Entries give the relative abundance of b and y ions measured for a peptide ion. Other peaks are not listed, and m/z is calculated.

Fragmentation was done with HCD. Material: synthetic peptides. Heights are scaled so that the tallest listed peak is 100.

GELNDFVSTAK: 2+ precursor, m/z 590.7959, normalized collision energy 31
- 147.113; 23 = y1
- 187.071; 24 = b2
- 218.150; 11 = y2
- 300.155; 5 = b3
- 319.198; 14 = y3
- 406.230; 43 = y4
- 414.198; 6 = b4
- 505.298; 26 = y5
- 529.225; 3 = b5
- 562.285; 4 = y10^2
- 652.366; 42 = y6
- 767.393; 100 = y7
- 994.520; 5 = y9

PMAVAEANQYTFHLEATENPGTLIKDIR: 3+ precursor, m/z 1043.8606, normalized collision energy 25
- 229.101; 35 = b2
- 288.203; 61 = y2
- 300.138; 100 = b3
- 399.206; 49 = b4
- 851.898; 22 = b15^2
- 1002.462; 37 = b18^2
- 1012.615; 63 = y9
- 1109.579; 25 = y19^2
- 1126.658; 24 = y10
- 1266.148; 27 = y22^2
- 1330.669; 44 = y23^2
- 1366.188; 99 = y24^2
- 1415.722; 36 = y25^2
- 1421.689; 23 = b26^2
- 1451.241; 25 = y26^2

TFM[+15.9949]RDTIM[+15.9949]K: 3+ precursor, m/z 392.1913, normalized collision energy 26
- 147.113; 18 = y1
- 249.123; 9 = b2
- 294.148; 23 = y2
- 334.147; 5 = b5^2
- 384.671; 2 = b6^2
- 390.208; 9 = y6^2
- 407.232; 7 = y3
- 441.213; 1 = b7^2
- 463.725; 100 = y7^2
- 508.280; 9 = y4
- 537.260; 95 = y8^2
- 623.307; 1 = y5
- 667.287; 9 = b5
- 768.334; 4 = b6
- 881.419; 7 = b7

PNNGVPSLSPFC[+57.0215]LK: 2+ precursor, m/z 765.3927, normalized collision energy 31
- 147.113; 2 = y1
- 212.103; 14 = b2
- 260.197; 2 = y2
- 326.146; 11 = b3
- 383.167; 23 = b4
- 420.228; 2 = y3
- 482.236; 16 = b5
- 524.778; 1 = y9^2
- 567.296; 1 = y4
- 579.289; 1 = b6
- 664.349; 24 = y5
- 666.321; 1 = b7
- 751.381; 10 = y6
- 864.465; 4 = y7
- 866.437; 1 = b9
- 951.497; 4 = y8
- 1048.550; 100 = y9
- 1147.618; 2 = y10
- 1204.639; 4 = y11
- 1318.682; 3 = y12
- 1432.725; 1 = y13